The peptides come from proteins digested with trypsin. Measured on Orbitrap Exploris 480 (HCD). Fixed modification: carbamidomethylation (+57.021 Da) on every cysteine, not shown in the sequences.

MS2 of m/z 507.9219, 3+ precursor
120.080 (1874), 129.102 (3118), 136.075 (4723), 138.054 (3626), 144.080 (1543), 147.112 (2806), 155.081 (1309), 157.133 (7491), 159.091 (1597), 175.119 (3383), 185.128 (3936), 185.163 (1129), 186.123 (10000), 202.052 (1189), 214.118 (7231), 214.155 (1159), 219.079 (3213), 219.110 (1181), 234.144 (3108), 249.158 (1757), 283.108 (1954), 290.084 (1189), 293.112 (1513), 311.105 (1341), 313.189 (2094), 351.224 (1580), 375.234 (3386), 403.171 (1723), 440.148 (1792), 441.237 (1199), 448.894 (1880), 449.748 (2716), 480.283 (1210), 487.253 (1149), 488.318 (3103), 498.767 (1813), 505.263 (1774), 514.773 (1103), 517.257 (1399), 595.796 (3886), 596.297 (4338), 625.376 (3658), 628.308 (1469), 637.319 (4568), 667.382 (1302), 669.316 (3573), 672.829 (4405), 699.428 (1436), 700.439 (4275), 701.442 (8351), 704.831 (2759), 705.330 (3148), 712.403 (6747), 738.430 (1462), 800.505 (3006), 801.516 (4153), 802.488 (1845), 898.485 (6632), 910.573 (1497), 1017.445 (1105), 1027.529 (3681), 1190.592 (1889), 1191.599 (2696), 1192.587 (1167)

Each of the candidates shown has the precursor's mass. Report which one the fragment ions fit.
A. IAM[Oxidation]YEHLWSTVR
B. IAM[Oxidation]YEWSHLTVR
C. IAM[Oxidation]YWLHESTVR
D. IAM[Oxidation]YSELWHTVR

B, that is, IAM[Oxidation]YEWSHLTVR.

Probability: 99%
Matched peaks: 175.119 is y1 +R | 375.234 is y3 +TV | 488.318 is y4 +L | 625.376 is y5 +H | 313.189 is y5++ | 712.403 is y6 +S | 898.485 is y7 +W | 449.748 is y7++ | 1027.529 is y8 +E | 1190.592 is y9 +Y | 595.796 is y9++ | 669.316 is y10++ +M[Oxidation] | 704.831 is y11++ +A | 185.128 is b2 +IA | 441.237 is y7-NH3++ | 505.263 is y8-H2O++ | 637.319 is y10-CH4SO++ | 157.133 is a2 | 440.148 is M[Oxidation]YE internal | 136.075 is Y immonium | 159.091 is W immonium | 596.297 is y9++ iso1 | 705.330 is y11++ iso1 | 1191.599 is y9 iso1